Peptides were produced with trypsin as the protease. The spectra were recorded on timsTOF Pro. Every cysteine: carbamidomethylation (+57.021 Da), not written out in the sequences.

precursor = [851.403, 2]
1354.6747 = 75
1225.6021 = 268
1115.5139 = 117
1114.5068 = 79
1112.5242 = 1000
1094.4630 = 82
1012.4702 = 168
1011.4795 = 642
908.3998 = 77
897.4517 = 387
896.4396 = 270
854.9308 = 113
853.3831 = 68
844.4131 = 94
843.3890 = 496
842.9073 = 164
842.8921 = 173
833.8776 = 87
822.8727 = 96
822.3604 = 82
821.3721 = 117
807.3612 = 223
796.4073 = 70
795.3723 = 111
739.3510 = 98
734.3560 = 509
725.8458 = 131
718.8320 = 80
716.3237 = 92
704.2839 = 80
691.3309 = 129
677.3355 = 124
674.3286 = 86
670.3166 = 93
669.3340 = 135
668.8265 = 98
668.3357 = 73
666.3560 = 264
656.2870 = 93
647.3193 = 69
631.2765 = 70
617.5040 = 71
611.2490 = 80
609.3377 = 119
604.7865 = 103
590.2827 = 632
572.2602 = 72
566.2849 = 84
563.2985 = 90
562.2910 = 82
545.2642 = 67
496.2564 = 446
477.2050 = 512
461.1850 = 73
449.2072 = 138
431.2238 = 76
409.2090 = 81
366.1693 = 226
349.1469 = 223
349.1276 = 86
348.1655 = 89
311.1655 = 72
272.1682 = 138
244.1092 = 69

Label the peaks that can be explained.
* 272.17 = y2 +PR
* 496.26 = y4 +SH
* 609.34 = y5 +I
* 666.36 = y6 +G
* 896.44 = y8 +TE
* 1011.48 = y9 +D
* 1112.52 = y10 +T
* 1225.60 = y11 +I
* 677.34 = y12^2 +Q
* 734.36 = y13^2 +N
* 349.15 = b3 +AYN
* 477.21 = b4 +Q
* 590.28 = b5 +I
* 691.33 = b6 +T
* 604.79 = y11-17^2
* 668.34 = y12-18^2
* 668.83 = y12-17^2
* 725.85 = y13-17^2
* 807.36 = y14-17^2
* 449.21 = a4
* 562.29 = a5
* 842.89 = p-17^2
* 669.33 = y12-17^2 iso1

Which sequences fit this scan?
1. AYNQITDTEGISHPR 0.99

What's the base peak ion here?
mz=1112.5242; ion=y10; description=the last 10 residues (TDTEGISHPR), charge 1+